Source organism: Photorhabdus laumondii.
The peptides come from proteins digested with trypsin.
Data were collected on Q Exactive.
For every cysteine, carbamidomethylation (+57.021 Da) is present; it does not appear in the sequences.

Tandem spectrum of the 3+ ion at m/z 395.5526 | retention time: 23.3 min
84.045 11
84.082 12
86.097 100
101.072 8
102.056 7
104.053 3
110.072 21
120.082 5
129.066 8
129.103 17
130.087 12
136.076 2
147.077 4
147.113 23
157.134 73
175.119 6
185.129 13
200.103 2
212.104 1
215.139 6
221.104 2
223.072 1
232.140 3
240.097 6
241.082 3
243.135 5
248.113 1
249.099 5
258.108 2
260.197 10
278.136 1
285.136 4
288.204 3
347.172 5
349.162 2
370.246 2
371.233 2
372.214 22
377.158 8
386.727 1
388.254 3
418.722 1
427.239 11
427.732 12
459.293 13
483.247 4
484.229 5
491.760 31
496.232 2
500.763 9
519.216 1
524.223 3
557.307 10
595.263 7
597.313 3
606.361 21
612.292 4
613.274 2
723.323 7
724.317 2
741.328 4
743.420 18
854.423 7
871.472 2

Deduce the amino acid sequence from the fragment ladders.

The precursor, m/z 395.5526 with charge state 3+, has neutral mass 1183.636 Da.

The y series is read from the C-terminus and starts from water plus a proton (19.018):
y1 147.113: +128.095 = K
y2 260.197: +113.084 = L/I
y3 388.254: +128.057 = Q
y4 459.293: +71.039 = A
y5 606.361: +147.068 = F
y6 743.420: +137.059 = H
y7 871.472: +128.052 = Q
Beyond the last y ion, up to the whole peptide (MH+): 313.17 = an unassigned stretch

That gives [313.17]QHFAQLK; these steps do not settle the rest. Read L as L or I.

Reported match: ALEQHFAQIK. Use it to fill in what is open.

313.17 = ALE (calculated 313.164)
Peptide mass: 1183.635 Da (calculated).

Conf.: confident
Peaks accounted for:
- 84.045: immonium E-H2O
- 84.082: immonium K-NH3
- 86.097: immonium L/I
- 101.072: immonium Q
- 102.056: immonium E
- 110.072: immonium H
- 120.082: immonium F
- 129.103: y1-H2O
- 130.087: y1-NH3
- 147.113: y1
- 157.134: a2
- 185.129: b2
- 200.103: internal AQ
- 215.139: internal LE-CO
- 240.097: internal EQ-H2O
- 243.135: internal LE
- 258.108: internal EQ
- 260.197: y2
- 285.136: internal HF
- 347.172: internal FAQ
- 370.246: y3-H2O
- 371.233: y3-NH3
- 372.214: y6 2+
- 388.254: y3
- 427.732: y7-NH3 2+
- 459.293: y4
- 484.229: internal QHFA
- 491.760: y8-H2O 2+
- 500.763: y8 2+
- 557.307: y9 2+
- 606.361: y5
- 743.420: y6
- 871.472: y7